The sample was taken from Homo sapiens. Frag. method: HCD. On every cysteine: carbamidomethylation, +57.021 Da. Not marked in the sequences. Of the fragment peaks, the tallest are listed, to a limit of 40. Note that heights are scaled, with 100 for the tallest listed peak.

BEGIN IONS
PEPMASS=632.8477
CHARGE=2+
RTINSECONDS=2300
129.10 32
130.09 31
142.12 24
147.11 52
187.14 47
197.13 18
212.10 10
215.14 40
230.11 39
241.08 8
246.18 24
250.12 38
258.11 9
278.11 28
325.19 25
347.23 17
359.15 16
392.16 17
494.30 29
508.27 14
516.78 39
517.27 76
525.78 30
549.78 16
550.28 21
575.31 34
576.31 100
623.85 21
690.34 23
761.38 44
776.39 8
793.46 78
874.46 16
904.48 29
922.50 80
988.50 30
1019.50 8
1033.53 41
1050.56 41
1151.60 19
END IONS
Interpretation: ITQEGNKFTVK [firm]
Modified residues: none | Molecular formula: C56H93N15O18 | Explained intensity: 74% | Bonds covered: 8 of 10 | Taxon: Homo sapiens
Peak identities:
| m/z | ion |
|---|---|
| 129.10 | y(1)-H2O |
| 130.09 | y(1)-NH3 |
| 147.11 | y(1) |
| 187.14 | a(2) |
| 197.13 | b(2)-H2O |
| 212.10 | internal-TQ-H2O |
| 215.14 | b(2) |
| 230.11 | internal-TQ |
| 246.18 | y(2) |
| 258.11 | internal-QE |
| 325.19 | b(3)-H2O |
| 347.23 | y(3) |
| 359.15 | internal-TQE |
| 494.30 | y(4) |
| 516.78 | y(9)-H2O 2+ |
| 517.27 | y(9)-NH3 2+ |
| 525.78 | y(9) 2+ |
| 576.31 | y(10) 2+ |
| 623.85 | precursor-H2O 2+ |
| 793.46 | y(7) |
| 904.48 | y(8)-H2O |
| 922.50 | y(8) |
| 1033.53 | y(9)-NH3 |
| 1050.56 | y(9) |
| 1151.60 | y(10) |
Apparently also in the isolation window: NYNLADGTELR (2+), giving b(2) 278.11, b(3) 392.16, y(5) 575.31, y(6) 690.34, y(7) 761.38, y(8) 874.46, y(9) 988.50